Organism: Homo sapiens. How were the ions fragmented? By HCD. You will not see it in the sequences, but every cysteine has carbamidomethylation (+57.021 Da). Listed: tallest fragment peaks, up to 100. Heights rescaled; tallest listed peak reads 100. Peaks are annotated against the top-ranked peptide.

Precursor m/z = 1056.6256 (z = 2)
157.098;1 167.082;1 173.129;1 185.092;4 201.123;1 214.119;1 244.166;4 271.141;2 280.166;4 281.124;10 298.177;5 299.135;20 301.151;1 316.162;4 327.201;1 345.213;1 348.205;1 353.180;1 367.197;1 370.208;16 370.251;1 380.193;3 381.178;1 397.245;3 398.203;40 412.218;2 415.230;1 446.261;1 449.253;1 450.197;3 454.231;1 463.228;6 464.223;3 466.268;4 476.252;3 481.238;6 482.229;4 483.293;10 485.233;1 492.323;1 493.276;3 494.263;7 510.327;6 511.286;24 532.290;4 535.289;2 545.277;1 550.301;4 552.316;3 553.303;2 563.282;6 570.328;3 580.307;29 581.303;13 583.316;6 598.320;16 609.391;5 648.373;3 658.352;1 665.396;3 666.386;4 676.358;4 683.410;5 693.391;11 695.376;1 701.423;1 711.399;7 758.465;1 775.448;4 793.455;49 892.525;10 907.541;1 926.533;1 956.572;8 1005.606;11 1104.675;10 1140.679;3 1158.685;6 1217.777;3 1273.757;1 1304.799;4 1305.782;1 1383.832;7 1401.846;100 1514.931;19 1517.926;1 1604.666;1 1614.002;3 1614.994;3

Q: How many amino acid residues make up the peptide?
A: It has 20 residues.

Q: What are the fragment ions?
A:
| m/z | ion |
|---|---|
| 244.166 | y2 |
| 345.213 | y3 |
| 446.261 | y4 |
| 583.316 | y5 |
| 793.455 | y7 |
| 892.525 | y8 |
| 1005.606 | y9 |
| 1104.675 | y10 |
| 1217.777 | y11 |
| 609.391 | y11 2+ |
| 1304.799 | y12 |
| 1401.846 | y13 |
| 701.423 | y13 2+ |
| 1514.931 | y14 |
| 1614.002 | y15 |
| 956.572 | y18 2+ |
| 201.123 | b2 |
| 298.177 | b3 |
| 598.320 | b6 |
| 711.399 | b7 |
| 327.201 | y3-H2O |
| 775.448 | y7-H2O |
| 1383.832 | y13-H2O |
| 280.166 | b3-H2O |
| 367.197 | b4-H2O |
| 481.238 | b5-H2O |
| 482.229 | b5-NH3 |
| 580.307 | b6-H2O |
| 693.391 | b7-H2O |
| 926.533 | b18-NH3 2+ |
| 173.129 | a2 |
| 570.328 | a6 |
| 683.410 | a7 |
| 157.098 | int(PS-CO) |
| 167.082 | int(PS-H2O) |
| 185.092 | int(PS) |
| 214.119 | int(NV) |
| 281.124 | int(PSN-H2O) |
| 299.135 | int(PSN) |
| 301.151 | int(SNV) |
| 348.205 | int(PLH) |
| 397.245 | int(VLPS) |
| 398.203 | int(PSNV) |
| 412.218 | int(LPSN) |
| 449.253 | int(PLHT) |
| 510.327 | int(PSLVL) |
| 511.286 | int(PSNVL) |
| 550.301 | int(PLHTT) |
| 1614.994 | y15 M+1 |

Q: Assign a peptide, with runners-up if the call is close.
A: SLPSNVLPSLVLVPLHTTPK
Confidence: 99%